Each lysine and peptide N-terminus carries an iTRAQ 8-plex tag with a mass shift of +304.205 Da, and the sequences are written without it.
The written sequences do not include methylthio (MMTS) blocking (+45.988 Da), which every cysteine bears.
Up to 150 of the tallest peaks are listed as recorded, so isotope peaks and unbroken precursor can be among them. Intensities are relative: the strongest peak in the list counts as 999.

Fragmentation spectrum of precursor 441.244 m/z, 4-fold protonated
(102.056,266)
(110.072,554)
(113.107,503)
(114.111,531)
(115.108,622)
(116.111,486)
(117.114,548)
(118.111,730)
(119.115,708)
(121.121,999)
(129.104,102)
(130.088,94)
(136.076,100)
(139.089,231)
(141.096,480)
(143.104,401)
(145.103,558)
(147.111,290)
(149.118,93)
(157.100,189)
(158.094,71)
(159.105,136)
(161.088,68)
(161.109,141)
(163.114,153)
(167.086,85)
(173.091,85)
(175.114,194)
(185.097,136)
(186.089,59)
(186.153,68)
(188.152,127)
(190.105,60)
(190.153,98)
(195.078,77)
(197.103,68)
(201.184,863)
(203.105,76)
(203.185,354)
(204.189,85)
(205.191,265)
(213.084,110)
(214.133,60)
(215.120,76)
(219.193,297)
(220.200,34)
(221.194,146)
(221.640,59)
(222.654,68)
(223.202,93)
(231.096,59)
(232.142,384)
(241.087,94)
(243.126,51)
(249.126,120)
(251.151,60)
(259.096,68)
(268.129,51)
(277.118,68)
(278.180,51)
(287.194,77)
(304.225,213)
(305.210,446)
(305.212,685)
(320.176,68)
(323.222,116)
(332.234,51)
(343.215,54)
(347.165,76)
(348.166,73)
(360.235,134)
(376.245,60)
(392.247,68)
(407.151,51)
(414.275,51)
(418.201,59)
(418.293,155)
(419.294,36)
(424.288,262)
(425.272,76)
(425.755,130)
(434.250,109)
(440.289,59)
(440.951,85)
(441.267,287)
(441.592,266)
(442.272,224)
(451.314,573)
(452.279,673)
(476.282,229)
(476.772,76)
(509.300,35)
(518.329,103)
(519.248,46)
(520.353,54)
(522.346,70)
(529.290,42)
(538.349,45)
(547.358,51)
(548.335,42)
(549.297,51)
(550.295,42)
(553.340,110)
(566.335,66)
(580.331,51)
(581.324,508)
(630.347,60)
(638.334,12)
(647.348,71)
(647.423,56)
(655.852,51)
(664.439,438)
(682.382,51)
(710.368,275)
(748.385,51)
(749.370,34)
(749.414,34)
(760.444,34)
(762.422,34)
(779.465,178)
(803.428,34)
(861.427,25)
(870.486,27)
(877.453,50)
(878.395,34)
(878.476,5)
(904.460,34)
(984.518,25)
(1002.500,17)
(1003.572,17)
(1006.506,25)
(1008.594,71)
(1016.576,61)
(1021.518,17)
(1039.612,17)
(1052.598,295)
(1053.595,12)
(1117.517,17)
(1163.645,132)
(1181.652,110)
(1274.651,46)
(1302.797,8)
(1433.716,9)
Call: FEETTADGRK
Confidence in the match: confident, 99%
PTMs: only the fixed ones
Formula: C62[13C]14H124N20[15N]2O25
Share of listed intensity explained: 44%
Backbone bonds with an ion: 8 of 9
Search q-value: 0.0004
Protein match: Fatty acid-binding protein 5 (FABP5, Q01469)
Residues: 73-82
Protein's organism: Homo sapiens
Observed mass: 1760.947 Da
Order not fixed by the main ion series: G8-R9
Fragment assignments: Imm-E at 102.06 | tag reporter at 113.11 | tag reporter at 114.11 | tag reporter at 115.11 | tag reporter at 116.11 | tag reporter at 117.11 | tag reporter at 118.11 | tag reporter at 119.12 | tag reporter at 121.12 | tag ion at 305.21 | a1 at 424.29 | y5(2+) at 425.76 | y1 at 451.31 | b1 at 452.28 | y6(2+) at 476.28 | b2 at 581.32 | y3-17 at 647.42 | y9(2+) at 655.85 | y3 at 664.44 | a3 at 682.38 | b3 at 710.37 | y4 at 779.47 | y7 at 1052.60 | y7 M+1 at 1053.60 | y8-18 at 1163.65 | y8 at 1181.65

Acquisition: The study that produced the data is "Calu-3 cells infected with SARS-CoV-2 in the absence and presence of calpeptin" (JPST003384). organism=Homo sapiens. Conditions of this sample: strain: Calu-3; material: cells. Proteolysis: trypsin. Instrument = TripleTOF 5600.